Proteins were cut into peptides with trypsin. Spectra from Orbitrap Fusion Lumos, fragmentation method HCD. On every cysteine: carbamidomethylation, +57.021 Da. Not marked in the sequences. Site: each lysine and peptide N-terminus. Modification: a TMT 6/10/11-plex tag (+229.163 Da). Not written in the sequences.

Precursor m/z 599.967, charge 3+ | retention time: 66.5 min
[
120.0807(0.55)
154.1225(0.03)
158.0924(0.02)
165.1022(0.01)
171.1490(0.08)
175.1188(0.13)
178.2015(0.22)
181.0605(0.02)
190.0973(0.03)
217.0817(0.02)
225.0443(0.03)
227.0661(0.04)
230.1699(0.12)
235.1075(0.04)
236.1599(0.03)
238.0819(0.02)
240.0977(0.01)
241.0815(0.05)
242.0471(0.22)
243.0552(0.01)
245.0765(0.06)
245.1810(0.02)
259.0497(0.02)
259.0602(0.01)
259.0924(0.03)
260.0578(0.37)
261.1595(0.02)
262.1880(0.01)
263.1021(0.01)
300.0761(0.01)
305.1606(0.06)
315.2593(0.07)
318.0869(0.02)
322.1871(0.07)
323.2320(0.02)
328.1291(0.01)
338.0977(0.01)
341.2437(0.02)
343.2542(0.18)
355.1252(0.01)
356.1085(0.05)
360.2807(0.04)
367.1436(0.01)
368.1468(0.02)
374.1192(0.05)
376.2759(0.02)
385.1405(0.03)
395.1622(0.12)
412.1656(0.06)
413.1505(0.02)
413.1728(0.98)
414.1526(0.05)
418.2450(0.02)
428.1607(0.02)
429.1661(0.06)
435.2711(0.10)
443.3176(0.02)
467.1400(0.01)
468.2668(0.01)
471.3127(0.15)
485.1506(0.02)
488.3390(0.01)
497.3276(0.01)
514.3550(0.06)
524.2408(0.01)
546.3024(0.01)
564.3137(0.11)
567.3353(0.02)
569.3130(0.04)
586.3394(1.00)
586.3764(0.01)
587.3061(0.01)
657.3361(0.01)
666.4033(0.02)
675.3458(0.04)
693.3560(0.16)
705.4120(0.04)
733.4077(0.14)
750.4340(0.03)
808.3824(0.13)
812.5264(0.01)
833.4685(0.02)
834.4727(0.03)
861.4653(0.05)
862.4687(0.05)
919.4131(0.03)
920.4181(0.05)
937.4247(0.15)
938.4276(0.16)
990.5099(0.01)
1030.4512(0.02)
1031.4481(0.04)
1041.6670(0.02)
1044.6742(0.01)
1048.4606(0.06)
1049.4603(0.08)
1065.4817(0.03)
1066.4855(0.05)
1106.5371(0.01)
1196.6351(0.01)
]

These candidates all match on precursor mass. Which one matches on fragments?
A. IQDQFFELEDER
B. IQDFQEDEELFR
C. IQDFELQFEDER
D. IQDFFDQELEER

Candidate B.

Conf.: 99%
Peak annotations: 175.1188 y1+, 322.1871 y2+, 435.2711 y3+, 564.3137 y4+, 693.3560 y5+, 808.3824 y6+, 937.4247 y7+, 1065.4817 y8+, 343.2542 b1+, 471.3127 b2+, 586.3394 b3+, 733.4077 b4+, 861.4653 b5+, 990.5099 b6+, 158.0924 y1-NH3+, 305.1606 y2-NH3+, 418.2450 y3-NH3+, 546.3024 y4-H2O+, 675.3458 y5-H2O+, 919.4131 y7-H2O+, 1048.4606 y8-NH3+, 524.2408 y8-H2O++, 569.3130 b3-NH3+, 315.2593 a1+, 443.3176 a2+, 705.4120 a4+, 833.4685 a5+, 217.0817 ED-CO internal, 227.0661 ED-H2O internal, 235.1075 DF-CO internal, 241.0815 EE-H2O internal, 245.0765 ED internal, 259.0924 EE internal, 261.1595 LF internal, 263.1021 DF internal, 356.1085 EDE-H2O internal, 374.1192 EDE internal, 120.0807 Imm-F, 230.1699 tag ion, 862.4687 b5+ M+1, 938.4276 y7+ M+1, 1049.4603 y8-NH3+ M+1